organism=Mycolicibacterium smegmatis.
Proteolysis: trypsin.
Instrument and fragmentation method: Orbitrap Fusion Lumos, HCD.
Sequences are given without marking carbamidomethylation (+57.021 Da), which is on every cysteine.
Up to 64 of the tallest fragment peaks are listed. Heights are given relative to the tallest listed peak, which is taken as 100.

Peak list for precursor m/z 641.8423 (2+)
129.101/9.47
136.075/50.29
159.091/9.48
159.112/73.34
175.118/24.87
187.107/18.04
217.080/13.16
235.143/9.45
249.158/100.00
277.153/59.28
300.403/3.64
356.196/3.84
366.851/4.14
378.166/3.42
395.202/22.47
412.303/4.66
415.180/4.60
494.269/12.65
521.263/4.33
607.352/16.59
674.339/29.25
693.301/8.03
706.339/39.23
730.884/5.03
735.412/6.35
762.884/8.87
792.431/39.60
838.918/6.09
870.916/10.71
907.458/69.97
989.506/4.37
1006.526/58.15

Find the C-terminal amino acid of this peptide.
Arginine (R).

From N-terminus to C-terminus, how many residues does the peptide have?
Its length is 11 residues.

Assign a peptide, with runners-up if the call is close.
LYVDGQLVGYR
ID confidence: 0.99
Could also be: none

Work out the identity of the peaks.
{"imm Y": 136.08, "y1": 175.12, "a2": 249.16, "b2": 277.15, "int(YVD)": 378.17, "y3": 395.20, "y4": 494.27, "y5": 607.35, "y6": 735.41, "y7": 792.43, "y8": 907.46, "y9-NH3": 989.51, "y9": 1006.53}

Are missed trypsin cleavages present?
The peptide contains none.